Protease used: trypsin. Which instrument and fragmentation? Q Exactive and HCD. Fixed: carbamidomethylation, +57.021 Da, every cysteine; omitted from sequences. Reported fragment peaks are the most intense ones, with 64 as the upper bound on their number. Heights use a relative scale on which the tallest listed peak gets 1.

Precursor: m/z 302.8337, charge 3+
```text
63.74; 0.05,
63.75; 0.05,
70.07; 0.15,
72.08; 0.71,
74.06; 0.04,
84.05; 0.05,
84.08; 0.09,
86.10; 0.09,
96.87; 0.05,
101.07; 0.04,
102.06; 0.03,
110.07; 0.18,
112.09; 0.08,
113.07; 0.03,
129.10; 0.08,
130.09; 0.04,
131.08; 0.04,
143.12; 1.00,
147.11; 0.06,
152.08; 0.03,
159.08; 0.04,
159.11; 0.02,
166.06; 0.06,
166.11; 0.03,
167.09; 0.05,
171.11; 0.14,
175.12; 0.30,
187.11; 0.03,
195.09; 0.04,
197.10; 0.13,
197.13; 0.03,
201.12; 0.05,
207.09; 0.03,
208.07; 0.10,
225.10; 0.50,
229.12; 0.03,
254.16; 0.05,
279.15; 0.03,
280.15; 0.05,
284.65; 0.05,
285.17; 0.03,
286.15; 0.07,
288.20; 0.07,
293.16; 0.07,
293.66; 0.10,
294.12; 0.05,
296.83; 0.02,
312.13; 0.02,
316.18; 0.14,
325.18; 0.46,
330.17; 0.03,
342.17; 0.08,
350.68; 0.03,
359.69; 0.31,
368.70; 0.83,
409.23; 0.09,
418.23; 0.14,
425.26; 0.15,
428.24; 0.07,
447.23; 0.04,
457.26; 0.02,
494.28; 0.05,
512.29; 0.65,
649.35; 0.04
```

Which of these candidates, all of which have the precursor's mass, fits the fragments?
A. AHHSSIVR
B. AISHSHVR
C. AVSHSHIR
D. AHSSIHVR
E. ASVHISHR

Chosen: C (AVSHSHIR). Matched b and y ions by option: 2 for A, 3 for B, 9 for C, 2 for D and 6 for E.

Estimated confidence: almost certain
Labelled peaks: 72.08 -> immonium V; 86.10 -> immonium L/I; 110.07 -> immonium H; 112.09 -> immonium R-NH3; 143.12 -> a2; 159.11 -> int. VS-CO; 171.11 -> b2; 175.12 -> y1; 187.11 -> int. VS; 197.10 -> int. SH-CO; 207.09 -> int. SH-H2O; 225.10 -> int. SH; 279.15 -> y7 3+; 288.20 -> y2; 294.12 -> int. SHS-H2O; 296.83 -> precursor-H2O 3+; 312.13 -> int. SHS; 316.18 -> y5-H2O 2+; 325.18 -> y5 2+; 359.69 -> y6-H2O 2+; 368.70 -> y6 2+; 409.23 -> y7-H2O 2+; 418.23 -> y7 2+; 425.26 -> y3; 494.28 -> y4-H2O; 512.29 -> y4; 649.35 -> y5